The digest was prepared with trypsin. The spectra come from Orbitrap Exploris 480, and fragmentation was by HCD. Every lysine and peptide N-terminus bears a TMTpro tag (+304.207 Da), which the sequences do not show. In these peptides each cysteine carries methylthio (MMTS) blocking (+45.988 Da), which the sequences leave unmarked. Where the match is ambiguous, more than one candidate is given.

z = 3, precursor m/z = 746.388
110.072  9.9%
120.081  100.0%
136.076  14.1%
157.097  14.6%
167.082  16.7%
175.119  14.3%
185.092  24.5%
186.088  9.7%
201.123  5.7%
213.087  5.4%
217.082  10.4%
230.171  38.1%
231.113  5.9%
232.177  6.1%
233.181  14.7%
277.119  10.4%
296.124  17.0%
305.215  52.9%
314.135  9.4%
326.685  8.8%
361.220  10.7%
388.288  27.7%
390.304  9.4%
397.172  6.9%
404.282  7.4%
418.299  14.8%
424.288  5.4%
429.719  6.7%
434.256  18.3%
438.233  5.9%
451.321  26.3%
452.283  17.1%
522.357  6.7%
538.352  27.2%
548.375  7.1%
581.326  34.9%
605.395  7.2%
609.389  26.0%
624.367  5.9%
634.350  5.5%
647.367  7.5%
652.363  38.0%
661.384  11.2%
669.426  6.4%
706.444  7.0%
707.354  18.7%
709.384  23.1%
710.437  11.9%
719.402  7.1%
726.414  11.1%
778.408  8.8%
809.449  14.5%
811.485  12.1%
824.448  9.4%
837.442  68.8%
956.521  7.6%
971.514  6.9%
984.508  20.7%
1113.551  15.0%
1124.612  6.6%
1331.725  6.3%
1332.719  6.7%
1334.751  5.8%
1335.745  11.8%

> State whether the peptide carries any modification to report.
Nope.

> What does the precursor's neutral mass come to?
Multiplying (m/z − 1.00728) by 3 gives a neutral mass of 2236.142 Da.

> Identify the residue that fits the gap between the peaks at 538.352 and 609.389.
They sit 71.037 apart, and that matches alanine (A) (residue mass 71.037).

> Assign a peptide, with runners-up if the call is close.
FEAGQFEPSETTAKS [firm, 99%]

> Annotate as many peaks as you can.
120.081 -> immonium F, 157.097 -> PS-28 internal, 167.082 -> PS-18 internal, 185.092 -> PS internal, 186.088 -> GQ internal, 217.082 -> SE internal, 277.119 -> FE internal, 296.124 -> EPS-18 internal, 305.215 -> intact tag, 314.135 -> EPS internal, 424.288 -> a1, 452.283 -> b1, 538.352 -> y2, 581.326 -> b2, 605.395 -> TAK internal, 609.389 -> y3, 624.367 -> a3, 634.350 -> b3-18, 652.363 -> b3, 706.444 -> TTAK internal, 709.384 -> b4, 710.437 -> y4, 809.449 -> a5, 811.485 -> y5, 837.442 -> b5, 956.521 -> a6, 984.508 -> b6, 1113.551 -> b7, 1124.612 -> y8

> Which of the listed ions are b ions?
b1, b2, b3, b4, b5, b6 and b7.